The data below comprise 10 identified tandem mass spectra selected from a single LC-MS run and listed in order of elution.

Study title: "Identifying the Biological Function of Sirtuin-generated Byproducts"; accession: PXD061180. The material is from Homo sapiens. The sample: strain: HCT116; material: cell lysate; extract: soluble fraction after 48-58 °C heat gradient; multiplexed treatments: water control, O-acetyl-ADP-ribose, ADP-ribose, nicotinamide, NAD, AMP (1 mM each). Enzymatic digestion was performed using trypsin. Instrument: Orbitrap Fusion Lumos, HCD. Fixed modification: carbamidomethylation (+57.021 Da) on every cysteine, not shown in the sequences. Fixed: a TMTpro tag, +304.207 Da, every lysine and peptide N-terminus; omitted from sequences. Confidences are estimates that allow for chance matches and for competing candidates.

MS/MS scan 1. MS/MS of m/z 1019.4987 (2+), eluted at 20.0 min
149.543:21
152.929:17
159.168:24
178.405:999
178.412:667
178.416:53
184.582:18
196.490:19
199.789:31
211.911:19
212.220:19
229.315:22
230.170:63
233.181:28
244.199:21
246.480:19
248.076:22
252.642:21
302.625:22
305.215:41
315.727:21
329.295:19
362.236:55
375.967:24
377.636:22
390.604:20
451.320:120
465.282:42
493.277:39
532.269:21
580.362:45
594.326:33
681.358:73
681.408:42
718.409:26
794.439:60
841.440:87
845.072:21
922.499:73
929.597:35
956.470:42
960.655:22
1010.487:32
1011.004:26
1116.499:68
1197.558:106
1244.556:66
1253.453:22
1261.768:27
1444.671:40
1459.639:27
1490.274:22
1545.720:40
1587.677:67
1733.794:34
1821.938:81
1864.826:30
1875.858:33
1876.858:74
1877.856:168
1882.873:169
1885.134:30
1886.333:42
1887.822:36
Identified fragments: 451.320 -> y1, 1197.558 -> b8, 841.440 -> y4, 681.358 -> b4, 922.499 -> b6, 1116.499 -> y6, 1587.677 -> b11, 1244.556 -> y7, 794.439 -> b5, 362.236 -> b1, 580.362 -> y2, 465.282 -> a2, 681.408 -> y3, 956.470 -> y5, 305.215 -> intact tag, 1545.720 -> y10, 1444.671 -> y9, 493.277 -> b2, 594.326 -> b3, 1010.487 -> parent-H2O^2+
Candidates:
#1 GMTSLQCDCTEK (confident)
Elemental formula: C70[13C]14H142N18[15N]4O29S3 | Protein's organism: Homo sapiens

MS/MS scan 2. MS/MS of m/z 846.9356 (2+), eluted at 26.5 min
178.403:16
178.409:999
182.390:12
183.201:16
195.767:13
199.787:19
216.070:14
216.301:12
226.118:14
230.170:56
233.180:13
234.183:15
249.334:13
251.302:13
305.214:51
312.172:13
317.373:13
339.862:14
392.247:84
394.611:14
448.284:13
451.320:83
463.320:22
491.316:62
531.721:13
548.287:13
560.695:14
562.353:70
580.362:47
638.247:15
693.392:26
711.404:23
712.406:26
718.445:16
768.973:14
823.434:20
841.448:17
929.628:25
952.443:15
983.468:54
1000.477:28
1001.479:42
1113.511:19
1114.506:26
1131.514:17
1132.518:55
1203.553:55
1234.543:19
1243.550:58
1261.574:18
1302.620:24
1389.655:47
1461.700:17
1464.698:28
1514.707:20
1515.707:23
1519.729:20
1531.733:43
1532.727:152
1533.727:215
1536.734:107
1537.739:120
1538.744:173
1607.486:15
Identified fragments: 392.247 -> b1, 451.320 -> y1, 562.353 -> b3, 491.316 -> b2, 305.214 -> intact tag, 580.362 -> y2, 1000.477 -> y5, 1114.506 -> b7 isotope, 693.392 -> b4, 711.404 -> y3, 463.320 -> a2, 1113.511 -> b7, 1131.514 -> y6
Candidates:
#1 SVAMCEMEK (confident)
Elemental formula: C58[13C]14H123N13[15N]4O22S3 | Protein's organism: Homo sapiens

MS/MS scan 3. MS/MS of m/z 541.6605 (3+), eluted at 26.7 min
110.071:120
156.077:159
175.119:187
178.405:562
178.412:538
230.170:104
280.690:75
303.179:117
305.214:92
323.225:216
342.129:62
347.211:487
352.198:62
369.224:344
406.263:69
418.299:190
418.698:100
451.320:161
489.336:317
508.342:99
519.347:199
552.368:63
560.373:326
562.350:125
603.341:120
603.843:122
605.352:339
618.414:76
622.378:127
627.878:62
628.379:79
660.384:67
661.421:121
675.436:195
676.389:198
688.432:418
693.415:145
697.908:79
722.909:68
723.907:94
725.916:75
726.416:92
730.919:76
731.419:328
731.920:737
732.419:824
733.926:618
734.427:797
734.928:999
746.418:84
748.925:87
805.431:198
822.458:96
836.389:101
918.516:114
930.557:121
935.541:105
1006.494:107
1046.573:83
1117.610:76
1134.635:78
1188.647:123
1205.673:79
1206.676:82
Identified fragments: 347.211 -> y6^2+, 688.432 -> b4, 369.224 -> y3, 605.352 -> y5-NH3, 560.373 -> b3, 489.336 -> b2, 676.389 -> y6-NH3, 805.431 -> y7-NH3, 418.299 -> b1, 175.119 -> y1, 693.415 -> y6, 622.378 -> y5, 1188.647 -> y11-NH3, 603.843 -> y11^2+ isotope, 930.557 -> b6, 603.341 -> y11^2+, 303.179 -> y5-NH3^2+, 918.516 -> y8-NH3, 935.541 -> y8, 822.458 -> y7, 305.214 -> intact tag, 1046.573 -> y9-NH3, 1206.676 -> y11 isotope, 1205.673 -> y11, 628.379 -> b9^2+ isotope, 1134.635 -> y10, 1117.610 -> y10-NH3, 352.198 -> y3-NH3, 627.878 -> b9^2+
Candidates:
#1 LAAQLEAPRPPR (confident)
Elemental formula: C66[13C]7H124N20[15N]2O19 | Protein's organism: Homo sapiens

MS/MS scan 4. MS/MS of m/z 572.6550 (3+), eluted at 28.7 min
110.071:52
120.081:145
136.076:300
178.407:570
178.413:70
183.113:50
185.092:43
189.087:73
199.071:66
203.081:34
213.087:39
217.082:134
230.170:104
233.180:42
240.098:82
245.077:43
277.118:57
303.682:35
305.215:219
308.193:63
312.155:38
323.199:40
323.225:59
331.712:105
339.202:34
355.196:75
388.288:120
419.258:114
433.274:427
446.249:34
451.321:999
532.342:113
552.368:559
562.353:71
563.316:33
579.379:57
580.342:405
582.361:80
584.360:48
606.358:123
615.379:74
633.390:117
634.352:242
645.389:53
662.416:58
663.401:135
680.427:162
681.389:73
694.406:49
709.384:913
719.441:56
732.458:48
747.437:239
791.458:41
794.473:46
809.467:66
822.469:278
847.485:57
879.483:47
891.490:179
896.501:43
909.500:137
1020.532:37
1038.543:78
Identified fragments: 451.321 -> y1, 305.215 -> intact tag, 633.390 -> b3, 419.258 -> b1, 532.342 -> b2, 582.361 -> y2, 615.379 -> b3-H2O, 847.485 -> b5, 732.458 -> b4
Candidates:
#1 NLTVDEGTMK (confident)
Elemental formula: C61[13C]14H128N14[15N]4O24S | Protein's organism: Homo sapiens

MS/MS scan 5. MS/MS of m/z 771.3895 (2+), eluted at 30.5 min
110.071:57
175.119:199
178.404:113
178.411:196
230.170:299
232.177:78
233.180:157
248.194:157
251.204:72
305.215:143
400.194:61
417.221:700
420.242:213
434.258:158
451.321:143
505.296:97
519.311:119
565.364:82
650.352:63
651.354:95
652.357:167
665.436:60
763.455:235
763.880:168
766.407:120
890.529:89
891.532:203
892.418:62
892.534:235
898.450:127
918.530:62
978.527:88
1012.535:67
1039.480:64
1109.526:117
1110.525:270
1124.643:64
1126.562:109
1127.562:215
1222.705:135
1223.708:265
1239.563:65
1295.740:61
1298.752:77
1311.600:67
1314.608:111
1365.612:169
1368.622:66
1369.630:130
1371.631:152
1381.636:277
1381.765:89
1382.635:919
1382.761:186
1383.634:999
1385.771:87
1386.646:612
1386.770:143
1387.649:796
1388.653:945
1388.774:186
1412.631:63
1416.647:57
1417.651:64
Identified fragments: 417.221 -> y3, 175.119 -> y1, 434.258 -> b1, 305.215 -> intact tag, 766.407 -> b4, 505.296 -> b2, 400.194 -> y3-NH3
Candidates:
#1 EAFNMIDQNR (fairly confident)
Elemental formula: C59[13C]7H105N17[15N]2O21S

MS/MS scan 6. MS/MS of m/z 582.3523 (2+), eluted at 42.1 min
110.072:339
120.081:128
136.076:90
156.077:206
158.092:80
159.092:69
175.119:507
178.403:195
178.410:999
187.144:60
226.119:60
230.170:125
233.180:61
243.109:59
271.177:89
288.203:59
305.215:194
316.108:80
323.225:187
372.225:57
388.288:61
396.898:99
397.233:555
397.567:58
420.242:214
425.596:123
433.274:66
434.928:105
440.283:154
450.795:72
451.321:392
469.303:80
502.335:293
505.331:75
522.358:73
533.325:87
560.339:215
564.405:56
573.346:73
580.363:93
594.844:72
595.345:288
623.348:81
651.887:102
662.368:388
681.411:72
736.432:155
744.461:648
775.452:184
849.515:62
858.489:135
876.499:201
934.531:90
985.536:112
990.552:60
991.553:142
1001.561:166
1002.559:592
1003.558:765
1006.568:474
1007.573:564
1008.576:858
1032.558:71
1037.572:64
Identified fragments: 744.461 -> y6, 175.119 -> y1, 662.368 -> b3, 502.335 -> y4, 420.242 -> b1, 876.499 -> b5, 305.215 -> intact tag, 775.452 -> b4, 858.489 -> b5-H2O, 271.177 -> y2-NH3, 533.325 -> b2, 158.092 -> y1-NH3, 505.331 -> a2, 573.346 -> parent-H2O^2+, 288.203 -> y2, 372.225 -> y3-NH3
Candidates:
#1 DIELTLR (confident)
Elemental formula: C45[13C]7H91N11[15N]2O16 | Protein's organism: Homo sapiens

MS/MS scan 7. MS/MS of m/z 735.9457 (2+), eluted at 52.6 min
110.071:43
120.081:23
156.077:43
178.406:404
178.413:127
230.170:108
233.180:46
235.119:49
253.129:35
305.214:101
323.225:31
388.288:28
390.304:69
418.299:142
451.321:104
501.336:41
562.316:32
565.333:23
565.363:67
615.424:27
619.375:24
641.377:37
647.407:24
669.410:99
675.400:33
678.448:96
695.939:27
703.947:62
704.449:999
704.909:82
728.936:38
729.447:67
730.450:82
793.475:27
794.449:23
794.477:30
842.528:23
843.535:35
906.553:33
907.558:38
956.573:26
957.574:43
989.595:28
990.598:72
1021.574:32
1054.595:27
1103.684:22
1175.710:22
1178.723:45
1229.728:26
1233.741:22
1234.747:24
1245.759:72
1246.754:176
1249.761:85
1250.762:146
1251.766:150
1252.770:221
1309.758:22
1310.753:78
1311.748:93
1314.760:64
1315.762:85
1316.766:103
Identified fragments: 418.299 -> b1, 451.321 -> y1, 305.214 -> intact tag, 678.448 -> y3, 390.304 -> a1, 729.447 -> b4-CH4SO, 565.363 -> y2, 703.947 -> parent-CH4SO^2+, 501.336 -> b2-CH4SO, 906.553 -> y5, 989.595 -> y6-CH4SO, 793.475 -> y4, 956.573 -> b6-CH4SO, 565.333 -> b2, 842.528 -> b5-CH4SO
Candidates:
#1 LM(ox)LDLNK (fairly confident)
Elemental formula: C53[13C]14H117N11[15N]4O18S | Protein's organism: Homo sapiens

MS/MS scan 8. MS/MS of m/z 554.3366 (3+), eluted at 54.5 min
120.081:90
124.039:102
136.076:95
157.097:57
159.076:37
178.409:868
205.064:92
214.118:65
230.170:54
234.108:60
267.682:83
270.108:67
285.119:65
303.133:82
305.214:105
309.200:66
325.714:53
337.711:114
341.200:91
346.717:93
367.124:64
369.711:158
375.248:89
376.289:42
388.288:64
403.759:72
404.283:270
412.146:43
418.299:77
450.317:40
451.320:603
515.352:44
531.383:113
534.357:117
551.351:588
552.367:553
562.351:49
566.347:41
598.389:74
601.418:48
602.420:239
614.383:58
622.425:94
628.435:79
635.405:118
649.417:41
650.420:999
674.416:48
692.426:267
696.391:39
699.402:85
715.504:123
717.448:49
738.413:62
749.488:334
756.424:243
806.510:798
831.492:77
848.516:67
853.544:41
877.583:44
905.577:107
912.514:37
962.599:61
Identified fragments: 650.420 -> b3, 806.510 -> b5, 451.320 -> y1, 551.351 -> b2, 552.367 -> y2, 749.488 -> b4, 404.283 -> b1, 692.426 -> y4-CH4SO, 756.424 -> y4, 369.711 -> y4-H2O^2+, 635.405 -> y3-CH4SO, 534.357 -> y2-H2O, 905.577 -> b6, 305.214 -> intact tag, 622.425 -> a3, 205.064 -> int(GM(ox)), 341.200 -> y3-H2O^2+, 120.081 -> imm(F), 699.402 -> y3, 267.682 -> y2-H2O^2+, 848.516 -> y6-CH4SO, 214.118 -> int(GVG), 738.413 -> y4-H2O, 962.599 -> b7, 157.097 -> int(VG), 877.583 -> a6, 376.289 -> a1, 912.514 -> y6
Candidates:
#1 VFVVGVGM(ox)TK (confident)
Elemental formula: C64[13C]14H131N13[15N]4O19S | Protein's organism: Homo sapiens

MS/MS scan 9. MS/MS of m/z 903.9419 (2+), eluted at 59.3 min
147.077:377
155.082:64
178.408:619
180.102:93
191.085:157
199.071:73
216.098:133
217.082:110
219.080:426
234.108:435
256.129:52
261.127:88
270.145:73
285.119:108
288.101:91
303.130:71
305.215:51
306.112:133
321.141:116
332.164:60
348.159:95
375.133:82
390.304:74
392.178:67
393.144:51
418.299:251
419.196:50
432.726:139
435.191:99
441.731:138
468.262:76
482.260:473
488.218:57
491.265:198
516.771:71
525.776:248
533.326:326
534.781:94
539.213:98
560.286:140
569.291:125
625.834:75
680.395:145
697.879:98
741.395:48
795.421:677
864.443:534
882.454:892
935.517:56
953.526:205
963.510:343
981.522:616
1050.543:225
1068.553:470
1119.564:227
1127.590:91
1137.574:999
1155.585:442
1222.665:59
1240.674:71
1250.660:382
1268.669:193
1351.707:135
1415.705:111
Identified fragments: 1137.574 -> b8-H2O, 882.454 -> b5, 795.421 -> b4, 981.522 -> b6, 864.443 -> b5-H2O, 1068.553 -> b7, 1155.585 -> b8, 234.108 -> y2, 219.080 -> int(M(ox)A), 1250.660 -> b9-H2O, 147.077 -> y1, 963.510 -> b6-H2O, 533.326 -> b2, 418.299 -> b1, 1050.543 -> b7-H2O, 953.526 -> a6, 1268.669 -> b9, 191.085 -> int(M(ox)A-CO), 680.395 -> b3, 1351.707 -> b10-CH4SO, 306.112 -> int(M(ox)AS), 216.098 -> y2-H2O, 321.141 -> y3, 1415.705 -> b10, 217.082 -> y2-NH3, 435.191 -> int(SSIM(ox)), 539.213 -> y5, 348.159 -> int(SIM(ox)), 288.101 -> int(M(ox)AS-H2O), 1127.590 -> a8, 261.127 -> int(IM(ox)), 390.304 -> a1, 303.130 -> y3-H2O, 1240.674 -> a9, 392.178 -> y4, 332.164 -> int(IM(ox)A), 305.215 -> intact tag, 393.144 -> int(M(ox)ASS), 419.196 -> int(SIM(ox)A)
Candidates:
#1 IDFDSVSSIM(ox)ASSQ (confident)
Elemental formula: C70[13C]7H124N16[15N]2O29S | Protein's organism: Homo sapiens

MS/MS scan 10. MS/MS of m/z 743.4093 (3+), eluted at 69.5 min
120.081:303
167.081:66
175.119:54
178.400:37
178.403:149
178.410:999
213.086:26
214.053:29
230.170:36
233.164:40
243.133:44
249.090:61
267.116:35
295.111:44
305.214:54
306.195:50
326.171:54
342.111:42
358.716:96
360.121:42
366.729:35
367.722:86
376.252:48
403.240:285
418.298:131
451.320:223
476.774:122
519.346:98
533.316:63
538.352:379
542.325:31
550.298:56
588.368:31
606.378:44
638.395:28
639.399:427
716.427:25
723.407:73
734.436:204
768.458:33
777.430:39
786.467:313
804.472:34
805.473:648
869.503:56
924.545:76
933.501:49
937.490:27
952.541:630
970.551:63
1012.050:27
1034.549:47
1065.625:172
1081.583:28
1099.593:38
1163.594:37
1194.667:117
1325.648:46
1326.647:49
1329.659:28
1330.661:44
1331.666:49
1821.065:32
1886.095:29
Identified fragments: 805.473 -> b5, 952.541 -> b6, 639.399 -> y3, 538.352 -> y2, 786.467 -> y4, 120.081 -> imm(F), 451.320 -> y1, 734.436 -> b4, 1065.625 -> b7, 418.298 -> b1, 1194.667 -> b8, 519.346 -> b2, 924.545 -> a6, 970.551 -> y6-CH4SO, 249.090 -> int(TM(ox)), 869.503 -> y5-CH4SO, 305.214 -> intact tag, 933.501 -> y5, 1034.549 -> y6, 295.111 -> int(M(ox)F), 243.133 -> int(IE), 606.378 -> b3, 1099.593 -> y7-CH4SO, 1163.594 -> y7, 267.116 -> int(M(ox)F-CO), 768.458 -> y4-H2O, 588.368 -> b3-H2O, 716.427 -> b4-H2O
Candidates:
#1 LTSQAFIETM(ox)FTSK (confident)
Elemental formula: C88[13C]14H164N18[15N]4O30S | Protein's organism: Homo sapiens